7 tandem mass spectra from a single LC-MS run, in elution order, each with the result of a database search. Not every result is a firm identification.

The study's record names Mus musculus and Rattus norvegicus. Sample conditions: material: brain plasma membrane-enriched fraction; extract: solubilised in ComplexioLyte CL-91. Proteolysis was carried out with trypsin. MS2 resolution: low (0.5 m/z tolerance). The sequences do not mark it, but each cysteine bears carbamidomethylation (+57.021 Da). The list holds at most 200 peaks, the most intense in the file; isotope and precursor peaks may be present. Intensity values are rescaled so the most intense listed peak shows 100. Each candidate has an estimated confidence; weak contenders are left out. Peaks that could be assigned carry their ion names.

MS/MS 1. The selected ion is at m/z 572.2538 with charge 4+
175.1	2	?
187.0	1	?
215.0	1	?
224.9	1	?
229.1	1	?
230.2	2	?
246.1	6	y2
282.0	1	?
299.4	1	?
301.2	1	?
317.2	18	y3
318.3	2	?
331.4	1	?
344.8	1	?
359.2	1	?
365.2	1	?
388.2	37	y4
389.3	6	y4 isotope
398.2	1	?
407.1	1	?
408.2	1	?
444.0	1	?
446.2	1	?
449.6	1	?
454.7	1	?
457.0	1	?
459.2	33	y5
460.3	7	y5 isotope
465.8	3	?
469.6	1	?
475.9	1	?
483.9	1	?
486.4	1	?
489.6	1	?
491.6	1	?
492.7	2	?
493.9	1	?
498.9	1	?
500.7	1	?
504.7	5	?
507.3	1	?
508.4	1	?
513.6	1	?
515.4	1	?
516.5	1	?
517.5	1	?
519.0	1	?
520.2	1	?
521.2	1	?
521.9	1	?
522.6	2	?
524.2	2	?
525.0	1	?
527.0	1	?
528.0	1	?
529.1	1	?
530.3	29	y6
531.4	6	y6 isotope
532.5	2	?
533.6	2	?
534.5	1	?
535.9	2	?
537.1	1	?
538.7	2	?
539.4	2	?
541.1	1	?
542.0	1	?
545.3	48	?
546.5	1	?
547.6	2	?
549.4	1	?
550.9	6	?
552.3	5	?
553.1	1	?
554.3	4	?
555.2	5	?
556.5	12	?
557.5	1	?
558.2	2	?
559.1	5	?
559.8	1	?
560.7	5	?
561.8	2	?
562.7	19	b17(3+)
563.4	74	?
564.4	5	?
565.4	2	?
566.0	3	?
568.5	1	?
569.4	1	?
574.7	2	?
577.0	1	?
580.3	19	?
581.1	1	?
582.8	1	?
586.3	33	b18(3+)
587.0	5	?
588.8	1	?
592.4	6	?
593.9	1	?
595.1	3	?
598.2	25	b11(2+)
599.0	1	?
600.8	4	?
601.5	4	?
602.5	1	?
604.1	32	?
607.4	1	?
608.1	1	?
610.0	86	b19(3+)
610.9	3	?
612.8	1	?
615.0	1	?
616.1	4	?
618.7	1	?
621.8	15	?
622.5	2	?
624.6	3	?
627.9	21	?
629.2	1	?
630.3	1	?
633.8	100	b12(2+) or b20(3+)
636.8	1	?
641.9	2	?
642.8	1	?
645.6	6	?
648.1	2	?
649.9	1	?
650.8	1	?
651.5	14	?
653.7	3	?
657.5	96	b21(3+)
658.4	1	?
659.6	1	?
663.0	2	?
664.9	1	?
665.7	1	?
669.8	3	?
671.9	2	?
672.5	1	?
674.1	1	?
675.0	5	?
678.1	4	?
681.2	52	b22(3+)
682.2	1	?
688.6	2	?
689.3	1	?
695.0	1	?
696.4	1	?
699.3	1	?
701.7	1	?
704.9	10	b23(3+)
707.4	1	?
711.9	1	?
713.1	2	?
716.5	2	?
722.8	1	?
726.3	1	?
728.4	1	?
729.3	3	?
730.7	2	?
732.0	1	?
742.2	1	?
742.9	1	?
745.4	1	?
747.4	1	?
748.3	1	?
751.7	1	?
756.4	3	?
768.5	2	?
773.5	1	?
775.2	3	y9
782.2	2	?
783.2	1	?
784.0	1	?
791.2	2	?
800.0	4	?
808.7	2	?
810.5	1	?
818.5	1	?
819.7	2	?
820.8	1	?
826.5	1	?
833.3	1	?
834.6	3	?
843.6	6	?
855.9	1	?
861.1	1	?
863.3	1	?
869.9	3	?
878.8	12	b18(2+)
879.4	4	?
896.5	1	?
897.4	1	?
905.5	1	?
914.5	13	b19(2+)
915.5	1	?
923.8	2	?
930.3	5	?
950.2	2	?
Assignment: HSDSGSDSK[Formyl]HEASASSSAAAAAAR - 25%; HSDSGSDS[Formyl]KHEASASSSAAAAAAR - 20%; [Formyl]-HSDSGSDSKHEASASSSAAAAAAR - 15%; HSDSGS[Formyl]DSKHEASASSSAAAAAAR - 15%; anything else - 25%
These differ only in where the modification sits.

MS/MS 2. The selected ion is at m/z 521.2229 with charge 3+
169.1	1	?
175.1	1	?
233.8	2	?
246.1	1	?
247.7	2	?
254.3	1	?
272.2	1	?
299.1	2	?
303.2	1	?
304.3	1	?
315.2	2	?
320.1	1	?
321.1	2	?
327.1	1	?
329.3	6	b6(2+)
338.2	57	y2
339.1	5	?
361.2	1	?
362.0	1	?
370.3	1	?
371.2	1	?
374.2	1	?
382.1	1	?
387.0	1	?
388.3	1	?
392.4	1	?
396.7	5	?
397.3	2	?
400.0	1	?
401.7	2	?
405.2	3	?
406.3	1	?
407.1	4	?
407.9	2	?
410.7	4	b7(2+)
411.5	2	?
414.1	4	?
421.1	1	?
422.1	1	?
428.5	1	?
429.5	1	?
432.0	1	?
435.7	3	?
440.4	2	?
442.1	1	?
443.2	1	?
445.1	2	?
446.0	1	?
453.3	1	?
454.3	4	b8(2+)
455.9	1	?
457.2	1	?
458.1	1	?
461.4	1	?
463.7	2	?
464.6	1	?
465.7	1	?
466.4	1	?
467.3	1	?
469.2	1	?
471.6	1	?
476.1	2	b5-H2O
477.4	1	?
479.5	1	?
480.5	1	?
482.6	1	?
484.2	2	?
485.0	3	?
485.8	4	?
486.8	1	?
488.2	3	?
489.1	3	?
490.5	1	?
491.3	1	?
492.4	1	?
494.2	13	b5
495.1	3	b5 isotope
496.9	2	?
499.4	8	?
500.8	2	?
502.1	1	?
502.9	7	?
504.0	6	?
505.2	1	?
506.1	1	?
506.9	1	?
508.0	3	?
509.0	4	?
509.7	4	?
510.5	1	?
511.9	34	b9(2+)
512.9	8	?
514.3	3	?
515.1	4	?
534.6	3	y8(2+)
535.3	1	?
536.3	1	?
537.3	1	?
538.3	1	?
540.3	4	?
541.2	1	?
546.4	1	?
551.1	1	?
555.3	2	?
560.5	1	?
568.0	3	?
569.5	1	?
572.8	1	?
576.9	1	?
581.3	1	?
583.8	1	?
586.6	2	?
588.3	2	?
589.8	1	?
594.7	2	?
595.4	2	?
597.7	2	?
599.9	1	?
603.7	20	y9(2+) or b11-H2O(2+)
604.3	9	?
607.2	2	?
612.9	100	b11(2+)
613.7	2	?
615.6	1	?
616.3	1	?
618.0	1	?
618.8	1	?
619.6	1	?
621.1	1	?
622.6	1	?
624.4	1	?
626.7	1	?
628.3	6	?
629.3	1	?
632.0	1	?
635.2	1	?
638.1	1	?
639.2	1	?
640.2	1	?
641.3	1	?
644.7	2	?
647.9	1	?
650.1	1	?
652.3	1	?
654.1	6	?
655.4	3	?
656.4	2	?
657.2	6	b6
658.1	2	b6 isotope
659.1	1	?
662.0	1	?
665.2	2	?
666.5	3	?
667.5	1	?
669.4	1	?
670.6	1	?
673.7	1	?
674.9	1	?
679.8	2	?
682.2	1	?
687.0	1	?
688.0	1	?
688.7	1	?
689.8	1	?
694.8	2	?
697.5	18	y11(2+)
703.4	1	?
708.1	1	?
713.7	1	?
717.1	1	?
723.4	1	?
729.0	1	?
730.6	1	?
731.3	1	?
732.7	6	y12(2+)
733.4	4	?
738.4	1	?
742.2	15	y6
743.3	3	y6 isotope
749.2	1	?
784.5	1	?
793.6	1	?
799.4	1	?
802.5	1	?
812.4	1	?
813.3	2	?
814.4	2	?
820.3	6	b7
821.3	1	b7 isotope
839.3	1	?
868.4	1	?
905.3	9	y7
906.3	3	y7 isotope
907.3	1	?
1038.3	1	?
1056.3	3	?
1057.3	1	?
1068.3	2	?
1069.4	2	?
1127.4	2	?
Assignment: PASTHYYSDSDYR - 99%
Bond coverage: 8 of 12; Protein: Protein bassoon (Bsn, O88778)

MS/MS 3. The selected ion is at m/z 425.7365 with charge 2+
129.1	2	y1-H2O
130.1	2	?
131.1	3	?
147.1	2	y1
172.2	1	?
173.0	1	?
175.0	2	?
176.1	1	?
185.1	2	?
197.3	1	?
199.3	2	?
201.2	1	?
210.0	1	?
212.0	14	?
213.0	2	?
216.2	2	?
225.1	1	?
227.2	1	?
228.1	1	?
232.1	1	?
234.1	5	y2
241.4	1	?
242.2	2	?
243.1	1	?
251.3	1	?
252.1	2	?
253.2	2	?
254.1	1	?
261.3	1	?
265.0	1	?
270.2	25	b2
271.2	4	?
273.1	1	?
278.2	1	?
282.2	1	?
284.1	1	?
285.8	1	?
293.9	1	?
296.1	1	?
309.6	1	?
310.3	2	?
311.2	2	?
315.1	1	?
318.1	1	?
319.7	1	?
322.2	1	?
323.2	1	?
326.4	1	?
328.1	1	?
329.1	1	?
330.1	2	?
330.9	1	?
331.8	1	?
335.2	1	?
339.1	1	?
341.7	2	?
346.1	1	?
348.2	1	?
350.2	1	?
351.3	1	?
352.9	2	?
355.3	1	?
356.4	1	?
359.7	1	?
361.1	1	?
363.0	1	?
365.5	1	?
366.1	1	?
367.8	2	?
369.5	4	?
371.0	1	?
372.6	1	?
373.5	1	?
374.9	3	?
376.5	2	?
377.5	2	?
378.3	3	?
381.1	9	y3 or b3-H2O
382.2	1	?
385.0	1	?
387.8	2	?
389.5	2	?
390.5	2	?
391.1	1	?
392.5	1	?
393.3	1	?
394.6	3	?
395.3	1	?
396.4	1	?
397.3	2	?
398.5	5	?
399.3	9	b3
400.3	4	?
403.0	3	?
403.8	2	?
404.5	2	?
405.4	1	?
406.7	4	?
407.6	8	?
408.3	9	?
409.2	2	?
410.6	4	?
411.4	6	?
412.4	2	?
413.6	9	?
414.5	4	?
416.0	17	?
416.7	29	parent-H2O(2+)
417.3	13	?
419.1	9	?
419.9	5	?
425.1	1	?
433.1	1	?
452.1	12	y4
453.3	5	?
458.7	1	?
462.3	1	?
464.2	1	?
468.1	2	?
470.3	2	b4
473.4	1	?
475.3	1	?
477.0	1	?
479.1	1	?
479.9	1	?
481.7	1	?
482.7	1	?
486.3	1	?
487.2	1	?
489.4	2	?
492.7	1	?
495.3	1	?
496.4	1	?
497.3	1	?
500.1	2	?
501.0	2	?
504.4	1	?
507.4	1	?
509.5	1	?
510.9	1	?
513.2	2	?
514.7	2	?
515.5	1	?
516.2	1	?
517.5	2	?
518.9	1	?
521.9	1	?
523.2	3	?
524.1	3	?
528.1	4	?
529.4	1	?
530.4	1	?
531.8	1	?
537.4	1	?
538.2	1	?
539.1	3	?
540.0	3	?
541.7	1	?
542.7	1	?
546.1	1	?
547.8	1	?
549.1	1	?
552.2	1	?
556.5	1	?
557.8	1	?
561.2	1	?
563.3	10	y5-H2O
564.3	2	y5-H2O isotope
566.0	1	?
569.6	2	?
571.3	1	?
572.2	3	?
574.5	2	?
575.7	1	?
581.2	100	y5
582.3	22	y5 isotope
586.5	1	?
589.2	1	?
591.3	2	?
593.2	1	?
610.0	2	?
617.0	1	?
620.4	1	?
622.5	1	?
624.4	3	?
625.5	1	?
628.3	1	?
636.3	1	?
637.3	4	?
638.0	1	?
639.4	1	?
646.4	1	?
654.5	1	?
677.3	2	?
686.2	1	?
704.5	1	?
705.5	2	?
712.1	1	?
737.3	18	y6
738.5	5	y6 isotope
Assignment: LK[Formyl]EAFSK - 90%
Bond coverage: 6 of 6

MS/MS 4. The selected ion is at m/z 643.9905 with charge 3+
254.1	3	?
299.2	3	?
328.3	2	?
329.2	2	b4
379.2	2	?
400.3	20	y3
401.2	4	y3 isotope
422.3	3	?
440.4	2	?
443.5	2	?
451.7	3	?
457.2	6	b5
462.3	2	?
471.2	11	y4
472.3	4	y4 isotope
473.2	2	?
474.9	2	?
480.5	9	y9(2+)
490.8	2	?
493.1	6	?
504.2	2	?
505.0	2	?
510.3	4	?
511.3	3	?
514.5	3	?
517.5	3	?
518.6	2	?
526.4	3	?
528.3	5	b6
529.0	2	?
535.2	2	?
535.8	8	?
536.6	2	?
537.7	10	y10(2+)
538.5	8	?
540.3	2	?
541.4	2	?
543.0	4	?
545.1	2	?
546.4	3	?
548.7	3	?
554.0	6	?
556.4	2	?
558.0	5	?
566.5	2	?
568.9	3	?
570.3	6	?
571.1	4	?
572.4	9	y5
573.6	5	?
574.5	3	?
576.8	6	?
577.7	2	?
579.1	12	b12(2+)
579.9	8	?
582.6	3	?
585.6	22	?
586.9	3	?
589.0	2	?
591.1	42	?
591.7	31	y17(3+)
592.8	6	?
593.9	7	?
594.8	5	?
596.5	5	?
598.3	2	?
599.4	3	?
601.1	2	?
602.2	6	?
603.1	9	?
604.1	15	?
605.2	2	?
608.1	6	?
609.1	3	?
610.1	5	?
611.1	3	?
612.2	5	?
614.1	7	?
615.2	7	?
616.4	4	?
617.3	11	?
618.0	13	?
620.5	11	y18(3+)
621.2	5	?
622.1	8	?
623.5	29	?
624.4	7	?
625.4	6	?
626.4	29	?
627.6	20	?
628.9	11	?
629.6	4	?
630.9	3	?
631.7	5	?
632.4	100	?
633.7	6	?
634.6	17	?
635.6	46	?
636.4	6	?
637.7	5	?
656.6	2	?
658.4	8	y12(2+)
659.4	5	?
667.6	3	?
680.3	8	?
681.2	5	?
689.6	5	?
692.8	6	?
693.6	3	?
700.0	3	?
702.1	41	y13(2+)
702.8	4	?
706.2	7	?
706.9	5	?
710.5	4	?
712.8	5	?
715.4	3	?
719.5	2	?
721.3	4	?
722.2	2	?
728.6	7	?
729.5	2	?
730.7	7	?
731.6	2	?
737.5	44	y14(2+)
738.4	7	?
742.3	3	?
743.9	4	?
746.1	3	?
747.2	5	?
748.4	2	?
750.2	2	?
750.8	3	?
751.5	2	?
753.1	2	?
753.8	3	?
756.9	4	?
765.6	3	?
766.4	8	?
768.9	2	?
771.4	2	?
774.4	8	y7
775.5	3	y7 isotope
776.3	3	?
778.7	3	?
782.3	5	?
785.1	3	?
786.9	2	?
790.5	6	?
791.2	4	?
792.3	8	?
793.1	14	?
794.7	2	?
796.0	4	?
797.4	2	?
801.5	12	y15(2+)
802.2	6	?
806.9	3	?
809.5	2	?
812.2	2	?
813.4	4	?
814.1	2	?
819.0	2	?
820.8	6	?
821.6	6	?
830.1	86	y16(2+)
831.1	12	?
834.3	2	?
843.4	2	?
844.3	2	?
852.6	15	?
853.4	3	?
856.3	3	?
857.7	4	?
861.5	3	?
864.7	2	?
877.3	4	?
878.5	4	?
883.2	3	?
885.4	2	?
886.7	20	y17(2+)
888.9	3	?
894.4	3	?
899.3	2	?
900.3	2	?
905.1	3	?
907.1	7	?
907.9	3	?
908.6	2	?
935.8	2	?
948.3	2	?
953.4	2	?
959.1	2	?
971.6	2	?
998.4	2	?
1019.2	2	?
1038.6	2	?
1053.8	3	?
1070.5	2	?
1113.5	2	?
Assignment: ASLGQASIQN[Deamidated]GKDSTAPQR - 90%; ASLGQASIQ[Deamidated]NGKDSTAPQR - 5%
These differ only in where the modification sits.
Bond coverage: 13 of 18

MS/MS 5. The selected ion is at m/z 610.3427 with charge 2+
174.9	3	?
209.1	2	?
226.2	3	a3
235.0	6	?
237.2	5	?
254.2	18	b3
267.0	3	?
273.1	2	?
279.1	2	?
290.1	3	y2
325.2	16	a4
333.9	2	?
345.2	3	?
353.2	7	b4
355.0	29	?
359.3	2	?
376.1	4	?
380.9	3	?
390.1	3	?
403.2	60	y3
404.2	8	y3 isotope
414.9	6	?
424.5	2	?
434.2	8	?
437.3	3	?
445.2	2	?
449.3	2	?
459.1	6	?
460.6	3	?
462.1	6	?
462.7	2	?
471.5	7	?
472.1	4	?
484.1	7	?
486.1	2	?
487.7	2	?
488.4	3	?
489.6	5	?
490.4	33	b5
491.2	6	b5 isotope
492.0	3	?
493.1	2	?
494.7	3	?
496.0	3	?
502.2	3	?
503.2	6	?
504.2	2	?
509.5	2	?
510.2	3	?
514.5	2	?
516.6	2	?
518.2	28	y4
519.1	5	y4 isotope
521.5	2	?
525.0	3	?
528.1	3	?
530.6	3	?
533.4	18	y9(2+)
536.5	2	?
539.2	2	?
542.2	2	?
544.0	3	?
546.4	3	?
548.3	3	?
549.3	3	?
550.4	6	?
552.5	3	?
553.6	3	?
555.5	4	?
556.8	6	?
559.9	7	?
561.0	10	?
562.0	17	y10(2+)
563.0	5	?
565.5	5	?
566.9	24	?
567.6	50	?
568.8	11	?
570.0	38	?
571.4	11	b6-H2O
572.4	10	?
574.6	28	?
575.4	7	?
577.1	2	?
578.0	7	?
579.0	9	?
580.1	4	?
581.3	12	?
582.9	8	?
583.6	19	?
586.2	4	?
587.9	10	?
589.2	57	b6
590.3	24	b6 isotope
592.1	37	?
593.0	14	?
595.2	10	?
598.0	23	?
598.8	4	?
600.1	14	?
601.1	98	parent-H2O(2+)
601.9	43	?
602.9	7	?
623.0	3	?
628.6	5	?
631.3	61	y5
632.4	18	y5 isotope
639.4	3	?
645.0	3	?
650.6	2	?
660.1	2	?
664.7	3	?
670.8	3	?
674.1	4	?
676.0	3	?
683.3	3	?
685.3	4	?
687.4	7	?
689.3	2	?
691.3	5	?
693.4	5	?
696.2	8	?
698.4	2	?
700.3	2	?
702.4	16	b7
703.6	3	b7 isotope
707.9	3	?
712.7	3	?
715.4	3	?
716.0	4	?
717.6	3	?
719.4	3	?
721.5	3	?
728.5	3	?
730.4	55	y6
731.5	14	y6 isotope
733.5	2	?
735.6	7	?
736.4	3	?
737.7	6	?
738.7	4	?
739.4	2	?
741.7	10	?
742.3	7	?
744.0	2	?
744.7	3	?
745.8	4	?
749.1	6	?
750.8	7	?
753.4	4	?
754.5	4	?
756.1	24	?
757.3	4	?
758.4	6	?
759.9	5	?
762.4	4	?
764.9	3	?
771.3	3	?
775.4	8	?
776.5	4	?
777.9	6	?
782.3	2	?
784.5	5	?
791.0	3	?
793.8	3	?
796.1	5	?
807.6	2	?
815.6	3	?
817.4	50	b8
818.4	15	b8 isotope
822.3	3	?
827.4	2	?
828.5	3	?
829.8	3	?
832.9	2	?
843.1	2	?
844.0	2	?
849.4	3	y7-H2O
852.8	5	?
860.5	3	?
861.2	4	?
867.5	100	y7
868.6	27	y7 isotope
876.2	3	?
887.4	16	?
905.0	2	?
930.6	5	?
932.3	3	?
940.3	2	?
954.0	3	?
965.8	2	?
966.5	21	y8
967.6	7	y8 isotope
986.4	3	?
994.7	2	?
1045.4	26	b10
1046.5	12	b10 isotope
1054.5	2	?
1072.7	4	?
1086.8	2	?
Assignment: PGVVHVIDIDR - 99%
Bond coverage: 10 of 10

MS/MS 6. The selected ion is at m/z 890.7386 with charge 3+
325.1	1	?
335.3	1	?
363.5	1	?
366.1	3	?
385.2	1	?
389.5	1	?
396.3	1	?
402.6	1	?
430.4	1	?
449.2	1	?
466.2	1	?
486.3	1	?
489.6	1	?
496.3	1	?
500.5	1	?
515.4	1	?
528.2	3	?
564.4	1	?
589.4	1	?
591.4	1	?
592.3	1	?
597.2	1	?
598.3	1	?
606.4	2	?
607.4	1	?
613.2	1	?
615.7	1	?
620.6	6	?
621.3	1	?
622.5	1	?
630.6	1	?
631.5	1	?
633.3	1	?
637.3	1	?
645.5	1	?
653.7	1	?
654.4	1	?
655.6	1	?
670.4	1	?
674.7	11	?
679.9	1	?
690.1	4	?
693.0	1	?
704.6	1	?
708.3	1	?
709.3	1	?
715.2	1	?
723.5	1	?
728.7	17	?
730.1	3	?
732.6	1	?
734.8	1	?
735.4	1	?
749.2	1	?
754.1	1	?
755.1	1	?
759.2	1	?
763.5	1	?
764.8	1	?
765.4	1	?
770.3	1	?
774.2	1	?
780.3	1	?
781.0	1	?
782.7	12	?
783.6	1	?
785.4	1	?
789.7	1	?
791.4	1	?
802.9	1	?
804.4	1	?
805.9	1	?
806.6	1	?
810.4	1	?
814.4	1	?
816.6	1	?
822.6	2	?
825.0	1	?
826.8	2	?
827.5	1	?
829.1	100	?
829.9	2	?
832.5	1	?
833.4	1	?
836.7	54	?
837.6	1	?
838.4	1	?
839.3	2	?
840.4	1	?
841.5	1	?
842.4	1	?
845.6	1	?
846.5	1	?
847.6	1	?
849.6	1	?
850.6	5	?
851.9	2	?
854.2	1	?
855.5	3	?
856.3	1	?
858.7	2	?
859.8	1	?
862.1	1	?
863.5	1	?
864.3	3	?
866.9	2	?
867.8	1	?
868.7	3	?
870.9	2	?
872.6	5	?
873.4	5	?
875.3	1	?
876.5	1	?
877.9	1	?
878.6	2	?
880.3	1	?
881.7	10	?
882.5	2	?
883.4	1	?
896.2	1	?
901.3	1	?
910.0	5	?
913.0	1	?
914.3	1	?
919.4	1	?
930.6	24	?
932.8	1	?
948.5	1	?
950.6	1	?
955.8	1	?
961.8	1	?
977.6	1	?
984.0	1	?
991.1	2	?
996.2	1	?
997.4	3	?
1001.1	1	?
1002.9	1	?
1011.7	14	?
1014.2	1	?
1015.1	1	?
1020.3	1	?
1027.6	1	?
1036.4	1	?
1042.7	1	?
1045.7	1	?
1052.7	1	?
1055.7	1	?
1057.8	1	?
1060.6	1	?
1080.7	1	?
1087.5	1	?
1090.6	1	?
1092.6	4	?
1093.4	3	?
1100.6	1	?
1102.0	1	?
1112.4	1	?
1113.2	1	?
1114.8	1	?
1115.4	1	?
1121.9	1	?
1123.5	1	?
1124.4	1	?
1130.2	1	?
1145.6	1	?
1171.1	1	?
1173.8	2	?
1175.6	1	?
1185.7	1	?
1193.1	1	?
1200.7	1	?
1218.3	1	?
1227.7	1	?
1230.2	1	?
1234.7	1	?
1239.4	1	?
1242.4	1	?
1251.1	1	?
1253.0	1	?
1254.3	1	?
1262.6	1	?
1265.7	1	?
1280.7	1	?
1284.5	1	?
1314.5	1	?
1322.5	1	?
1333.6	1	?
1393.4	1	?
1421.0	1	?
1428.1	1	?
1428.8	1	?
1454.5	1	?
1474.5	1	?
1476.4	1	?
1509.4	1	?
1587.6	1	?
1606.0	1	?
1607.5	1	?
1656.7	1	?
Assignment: no confident match

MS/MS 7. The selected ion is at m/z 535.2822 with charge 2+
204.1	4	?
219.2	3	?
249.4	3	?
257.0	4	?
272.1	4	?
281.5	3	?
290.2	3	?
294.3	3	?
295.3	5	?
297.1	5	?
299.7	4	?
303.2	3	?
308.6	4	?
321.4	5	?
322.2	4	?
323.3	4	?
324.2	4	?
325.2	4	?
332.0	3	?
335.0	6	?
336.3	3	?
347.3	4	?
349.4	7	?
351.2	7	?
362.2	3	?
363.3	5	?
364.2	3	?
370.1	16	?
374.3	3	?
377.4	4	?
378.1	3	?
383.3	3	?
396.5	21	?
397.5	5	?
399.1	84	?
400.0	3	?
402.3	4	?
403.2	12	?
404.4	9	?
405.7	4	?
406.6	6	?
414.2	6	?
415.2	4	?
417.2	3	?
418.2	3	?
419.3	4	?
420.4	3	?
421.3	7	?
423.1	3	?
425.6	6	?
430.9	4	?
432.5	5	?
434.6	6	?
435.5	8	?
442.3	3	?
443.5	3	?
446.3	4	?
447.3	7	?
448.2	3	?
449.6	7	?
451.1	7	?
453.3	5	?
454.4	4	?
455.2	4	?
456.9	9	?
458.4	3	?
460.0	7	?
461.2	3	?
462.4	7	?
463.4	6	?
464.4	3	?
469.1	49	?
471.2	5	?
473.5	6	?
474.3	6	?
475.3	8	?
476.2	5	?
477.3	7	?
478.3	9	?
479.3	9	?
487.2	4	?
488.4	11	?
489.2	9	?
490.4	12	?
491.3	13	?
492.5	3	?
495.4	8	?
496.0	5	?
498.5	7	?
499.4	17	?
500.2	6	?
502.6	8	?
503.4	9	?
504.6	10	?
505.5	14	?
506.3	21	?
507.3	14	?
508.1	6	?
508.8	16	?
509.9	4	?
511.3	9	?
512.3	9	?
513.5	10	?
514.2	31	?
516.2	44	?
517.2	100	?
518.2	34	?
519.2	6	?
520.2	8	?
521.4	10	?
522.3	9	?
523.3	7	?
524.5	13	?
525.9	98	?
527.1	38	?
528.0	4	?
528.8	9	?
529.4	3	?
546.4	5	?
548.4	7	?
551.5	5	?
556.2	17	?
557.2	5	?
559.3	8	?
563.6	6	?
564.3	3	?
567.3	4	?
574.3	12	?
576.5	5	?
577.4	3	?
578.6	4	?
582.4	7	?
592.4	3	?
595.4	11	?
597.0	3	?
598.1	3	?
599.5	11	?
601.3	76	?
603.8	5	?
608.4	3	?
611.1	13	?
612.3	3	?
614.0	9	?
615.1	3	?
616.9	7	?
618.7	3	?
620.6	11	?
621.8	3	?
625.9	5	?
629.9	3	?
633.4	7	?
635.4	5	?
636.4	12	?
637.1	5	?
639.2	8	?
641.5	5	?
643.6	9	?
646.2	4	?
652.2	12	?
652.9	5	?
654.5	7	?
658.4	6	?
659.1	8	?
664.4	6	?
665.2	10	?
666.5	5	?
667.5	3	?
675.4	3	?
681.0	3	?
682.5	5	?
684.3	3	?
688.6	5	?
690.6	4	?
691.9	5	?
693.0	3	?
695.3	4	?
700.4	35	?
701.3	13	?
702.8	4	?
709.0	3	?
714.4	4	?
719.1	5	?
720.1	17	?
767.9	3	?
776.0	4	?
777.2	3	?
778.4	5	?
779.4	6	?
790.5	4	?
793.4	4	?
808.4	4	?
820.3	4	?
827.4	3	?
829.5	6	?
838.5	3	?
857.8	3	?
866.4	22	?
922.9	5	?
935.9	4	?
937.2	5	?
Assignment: no peptide assigned